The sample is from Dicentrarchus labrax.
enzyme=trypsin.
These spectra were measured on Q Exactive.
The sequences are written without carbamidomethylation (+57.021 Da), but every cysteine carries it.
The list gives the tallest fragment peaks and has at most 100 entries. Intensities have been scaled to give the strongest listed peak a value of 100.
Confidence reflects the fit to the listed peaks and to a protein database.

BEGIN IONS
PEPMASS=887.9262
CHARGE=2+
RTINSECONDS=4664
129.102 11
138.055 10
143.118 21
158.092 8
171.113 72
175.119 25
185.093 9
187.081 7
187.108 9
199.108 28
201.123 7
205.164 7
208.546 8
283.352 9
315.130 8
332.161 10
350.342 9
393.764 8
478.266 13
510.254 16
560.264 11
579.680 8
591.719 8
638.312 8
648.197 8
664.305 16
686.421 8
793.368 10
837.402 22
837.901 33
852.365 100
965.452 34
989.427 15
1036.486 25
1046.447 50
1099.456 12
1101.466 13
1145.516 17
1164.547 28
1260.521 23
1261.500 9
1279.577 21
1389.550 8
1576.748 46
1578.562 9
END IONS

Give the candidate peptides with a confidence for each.
TPPSLDQALPECYQR (secure)

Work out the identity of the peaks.
- y1, 175.119
- y6, 852.365
- y7, 965.452
- y8, 1036.486
- y9, 1164.547
- y10, 1279.577
- y13, 1576.748
- y14++, 837.402
- b2, 199.108
- y1-NH3, 158.092
- b5-H2O, 478.266
- b8-NH3, 793.368
- a2, 171.113
- int PS, 185.093
- int SL, 201.123
- int DQA, 315.130
- int PPSLD, 510.254
- int PPSLDQ, 638.312
- y14++ M+1, 837.901

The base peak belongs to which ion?
The m/z 852.365 peak is y6, meaning the last 6 residues (PECYQR), charge 1+.

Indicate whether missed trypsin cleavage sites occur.
None were missed.

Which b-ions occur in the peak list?
b2.

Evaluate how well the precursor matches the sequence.
That is an error of +1.3 ppm, since the calculated m/z is 887.9251.